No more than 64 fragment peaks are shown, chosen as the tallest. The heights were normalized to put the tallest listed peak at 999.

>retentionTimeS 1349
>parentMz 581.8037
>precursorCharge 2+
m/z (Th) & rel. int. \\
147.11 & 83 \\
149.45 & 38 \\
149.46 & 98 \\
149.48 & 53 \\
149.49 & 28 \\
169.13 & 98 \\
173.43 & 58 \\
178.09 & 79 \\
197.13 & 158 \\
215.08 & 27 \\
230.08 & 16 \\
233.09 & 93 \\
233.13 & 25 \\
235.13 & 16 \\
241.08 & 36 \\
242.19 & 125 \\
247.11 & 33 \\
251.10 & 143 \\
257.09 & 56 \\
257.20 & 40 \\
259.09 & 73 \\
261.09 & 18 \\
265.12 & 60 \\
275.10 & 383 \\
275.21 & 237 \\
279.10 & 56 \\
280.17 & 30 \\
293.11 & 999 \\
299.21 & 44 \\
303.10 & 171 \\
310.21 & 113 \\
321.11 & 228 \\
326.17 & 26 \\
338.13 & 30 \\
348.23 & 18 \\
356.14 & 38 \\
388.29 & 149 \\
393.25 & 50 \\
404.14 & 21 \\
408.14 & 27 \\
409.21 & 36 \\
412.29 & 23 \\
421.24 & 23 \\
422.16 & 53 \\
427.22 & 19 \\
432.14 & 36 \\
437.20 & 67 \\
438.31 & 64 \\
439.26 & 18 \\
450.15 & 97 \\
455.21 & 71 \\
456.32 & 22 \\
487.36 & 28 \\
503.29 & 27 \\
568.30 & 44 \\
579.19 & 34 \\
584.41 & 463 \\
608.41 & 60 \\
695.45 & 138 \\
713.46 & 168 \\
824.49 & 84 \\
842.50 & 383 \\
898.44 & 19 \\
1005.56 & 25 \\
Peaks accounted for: 147.11 = y1 +K, 275.21 = y2 +K, 388.29 = y3 +I, 487.36 = y4 +V, 584.41 = y5 +P, 713.46 = y6 +E, 842.50 = y7 +E, 1005.56 = y8 +Y, 503.29 = y8++, 321.11 = b2 +(+42.01)-DY, 450.15 = b3 +E, 579.19 = b4 +E, 257.20 = y2-H2O, 695.45 = y6-H2O, 348.23 = y6-H2O++, 824.49 = y7-H2O, 303.10 = b2-H2O, 432.14 = b3-H2O, 293.11 = a2, 422.16 = a3, 169.13 = int PV-CO, 197.13 = int PV, 241.08 = int EE-H2O, 242.19 = int IK, 259.09 = int EE, 310.21 = int PVI, 326.17 = int EPV, 338.13 = int EEP-H2O, 356.14 = int EEP, 438.31 = int PVIK, 439.26 = int EPVI, 455.21 = int EEPV
Proposed peptides: {"(+42.01)-DYEEPVIKK": "75%"}
Neutral mass: 1161.593 Da

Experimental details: The sample was taken from Clostridioides difficile 630. Bait RNAs coupled to adaptor-biotin streptavidin Dynabeads M-270; lysate applied, washed, eluted with LDS sample buffer; LC-MS/MS on Orbitrap Fusion. Sample conditions: strain: 630; material: cell lysate; extract: RNA-bait pull-down eluate (streptavidin beads). Digestion protease: trypsin. Instrument and fragmentation method: Orbitrap Fusion, HCD.